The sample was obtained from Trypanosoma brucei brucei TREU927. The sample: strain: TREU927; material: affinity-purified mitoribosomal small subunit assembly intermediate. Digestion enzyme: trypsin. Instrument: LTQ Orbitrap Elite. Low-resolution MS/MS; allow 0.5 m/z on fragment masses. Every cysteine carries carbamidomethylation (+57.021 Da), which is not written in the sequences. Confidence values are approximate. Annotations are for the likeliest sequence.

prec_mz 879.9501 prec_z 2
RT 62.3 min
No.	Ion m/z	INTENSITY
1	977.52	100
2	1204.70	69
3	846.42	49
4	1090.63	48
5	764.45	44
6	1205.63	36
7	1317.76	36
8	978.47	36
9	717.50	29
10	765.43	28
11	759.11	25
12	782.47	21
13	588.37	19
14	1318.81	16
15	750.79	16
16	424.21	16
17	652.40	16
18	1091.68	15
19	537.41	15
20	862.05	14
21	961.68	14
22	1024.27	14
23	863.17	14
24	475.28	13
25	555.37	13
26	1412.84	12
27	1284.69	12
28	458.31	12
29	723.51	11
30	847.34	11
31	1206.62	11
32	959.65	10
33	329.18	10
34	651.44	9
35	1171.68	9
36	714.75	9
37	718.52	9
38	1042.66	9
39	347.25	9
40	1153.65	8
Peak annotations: 329.18 (y3-18); 347.25 (y3); 424.21 (b4-18); 458.31 (y4-17); 475.28 (y4); 537.41 (b5-18); 555.37 (b5); 588.37 (y5); 651.44 (b6-18); 652.40 (b6-17); 717.50 (y6); 718.52 (y6 isotope); 723.51 (y12^2); 759.11 (y13^2); 764.45 (b7-18); 782.47 (b7); 846.42 (y7); 847.34 (y7 isotope); 977.52 (y8); 978.47 (y8 isotope); 1042.66 (b9); 1090.63 (y9); 1091.68 (y9 isotope); 1153.65 (b10-18); 1171.68 (b10); 1204.70 (y10); 1205.63 (y10 isotope); 1284.69 (b11); 1317.76 (y11); 1318.81 (y11 isotope); 1412.84 (b12)
Proposed sequence: ELAQLNIMEELQEAK (99%)
Modifications: none | Calculated monoisotopic mass: 1757.8870 Da | Error: -0.7 ppm | Intensity explained: 85% | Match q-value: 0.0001 | Source protein: Uncharacterized protein (Tb06.3D8.320, Q583U2) | Organism: Trypanosoma brucei